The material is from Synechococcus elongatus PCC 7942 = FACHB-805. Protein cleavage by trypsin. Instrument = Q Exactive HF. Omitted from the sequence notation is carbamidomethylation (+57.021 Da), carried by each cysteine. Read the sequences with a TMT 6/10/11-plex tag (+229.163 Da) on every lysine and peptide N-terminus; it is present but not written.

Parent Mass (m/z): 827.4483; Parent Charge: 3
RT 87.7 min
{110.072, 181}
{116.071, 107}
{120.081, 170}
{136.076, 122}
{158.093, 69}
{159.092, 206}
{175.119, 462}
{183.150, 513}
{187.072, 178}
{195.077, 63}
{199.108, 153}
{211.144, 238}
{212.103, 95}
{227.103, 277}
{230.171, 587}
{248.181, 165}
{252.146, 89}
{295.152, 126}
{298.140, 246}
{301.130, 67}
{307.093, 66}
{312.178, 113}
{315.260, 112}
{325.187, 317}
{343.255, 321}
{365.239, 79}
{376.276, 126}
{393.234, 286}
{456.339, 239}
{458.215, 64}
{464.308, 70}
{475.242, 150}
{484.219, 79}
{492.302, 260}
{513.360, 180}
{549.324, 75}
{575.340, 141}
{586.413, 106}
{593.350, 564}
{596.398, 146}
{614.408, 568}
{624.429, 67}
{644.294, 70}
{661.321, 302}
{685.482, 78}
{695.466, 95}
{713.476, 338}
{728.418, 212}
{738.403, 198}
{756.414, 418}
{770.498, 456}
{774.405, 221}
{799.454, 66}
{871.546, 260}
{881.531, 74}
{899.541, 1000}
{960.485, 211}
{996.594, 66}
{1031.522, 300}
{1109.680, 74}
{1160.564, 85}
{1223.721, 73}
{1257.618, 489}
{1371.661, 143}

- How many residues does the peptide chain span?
  19 amino acid residues.

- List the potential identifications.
  - LLGTVGEPINPEAWIWYHR [near certain]

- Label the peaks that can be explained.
  H immonium 110.072 | Y immonium 136.076 | y1-NH3 158.093 | W immonium 159.092 | y1 175.119 | int(PI-CO) 183.150 | int(GE) 187.072 | int(EP-CO) 199.108 | int(PI) 211.144 | int(NP) 212.103 | int(EP) 227.103 | intact tag 230.171 | y2-NH3 295.152 | int(PEA) 298.140 | int(YH) 301.130 | y2 312.178 | a1 315.260 | int(PIN) 325.187 | b1 343.255 | b2 456.339 | y3-NH3 458.215 | y3 475.242 | int(PEAW) 484.219 | b3 513.360 | a4 586.413 | b4-H2O 596.398 | b4 614.408 | y4-NH3 644.294 | y4 661.321 | a5 685.482 | b5-H2O 695.466 | b5 713.476 | b6 770.498 | y5 774.405 | a7 871.546 | b7-H2O 881.531 | b7 899.541 | y6 960.485 | b8 996.594 | y7 1031.522 | b9 1109.680 | y8 1160.564 | b10 1223.721 | y9 1257.618 | y10 1371.661

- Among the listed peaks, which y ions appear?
  y1, y2, y3, y4, y5, y6, y7, y8, y9 and y10.

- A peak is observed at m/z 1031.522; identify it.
  m/z 1031.522 is y7: the last 7 residues (AWIWYHR), charge 1+.

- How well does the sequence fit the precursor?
  Expected m/z 827.4478; deviation +0.6 ppm.

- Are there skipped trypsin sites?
  Zero missed sites.